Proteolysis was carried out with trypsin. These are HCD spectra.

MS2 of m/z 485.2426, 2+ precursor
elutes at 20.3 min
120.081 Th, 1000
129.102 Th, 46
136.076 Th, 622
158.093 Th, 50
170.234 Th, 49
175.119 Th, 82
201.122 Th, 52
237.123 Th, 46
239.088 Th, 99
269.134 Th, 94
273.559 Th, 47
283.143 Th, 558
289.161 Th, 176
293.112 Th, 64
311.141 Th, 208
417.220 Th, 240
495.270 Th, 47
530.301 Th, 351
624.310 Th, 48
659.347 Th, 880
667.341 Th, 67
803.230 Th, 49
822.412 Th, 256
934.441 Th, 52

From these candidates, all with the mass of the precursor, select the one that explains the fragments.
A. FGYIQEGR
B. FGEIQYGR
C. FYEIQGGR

Option C, FYEIQGGR. Looking at matched b and y ions, we get 2 for A, 2 for B and 7 for C.

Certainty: very high
Fragment matches:
175.12: y1 +R
289.16: y3 +GG
417.22: y4 +Q
530.30: y5 +I
659.35: y6 +E
822.41: y7 +Y
311.14: b2 +FY
158.09: y1-NH3
283.14: a2
293.11: internal-YE
120.08: imm(F)
136.08: imm(Y)